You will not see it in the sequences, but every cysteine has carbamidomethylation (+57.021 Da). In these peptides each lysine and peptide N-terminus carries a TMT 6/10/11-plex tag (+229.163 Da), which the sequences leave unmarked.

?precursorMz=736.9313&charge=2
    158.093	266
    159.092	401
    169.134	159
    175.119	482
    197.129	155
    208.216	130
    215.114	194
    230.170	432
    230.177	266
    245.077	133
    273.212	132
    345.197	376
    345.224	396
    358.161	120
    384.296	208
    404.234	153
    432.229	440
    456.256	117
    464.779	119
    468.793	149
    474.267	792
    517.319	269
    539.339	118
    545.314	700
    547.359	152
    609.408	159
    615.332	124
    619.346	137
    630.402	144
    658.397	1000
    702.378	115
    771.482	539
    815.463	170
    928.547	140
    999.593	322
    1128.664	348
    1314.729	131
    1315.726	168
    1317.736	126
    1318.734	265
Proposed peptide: DSLIIIDELGR (confident, 99%)
PTMs: only the fixed ones | Calculated monoisotopic mass: 1471.8449 Da | Explained intensity: 72% | Bond coverage: 8 of 10 | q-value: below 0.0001 | From protein: DNA mismatch repair protein Msh2 (MSH2, P43246) | Position in protein: 742-752 | Neutral mass: 1471.848 Da | Order not shown by the fragments: I6-D7, L9-G10
Peak labels:
- y1-NH3, 158.093
- y1, 175.119
- y2-NH3, 215.114
- intact tag, 230.170
- int. DE, 245.077
- b1, 345.197
- y3, 345.224
- int. IDE, 358.161
- a2, 404.234
- b2, 432.229
- y4-H2O, 456.256
- y8 2+, 464.779
- y4, 474.267
- a3, 517.319
- b3, 545.314
- a4, 630.402
- b4, 658.397
- y6, 702.378
- b5, 771.482
- y7, 815.463
- y8, 928.547
- b7, 999.593
- y10, 1128.664

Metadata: Biological source: Homo sapiens. Conditions of this sample: run type: fraction series; material: cells; fraction: 3. Digestion enzyme: trypsin. The peptide ions were fragmented by HCD; the mass spectrometer was Q Exactive HF.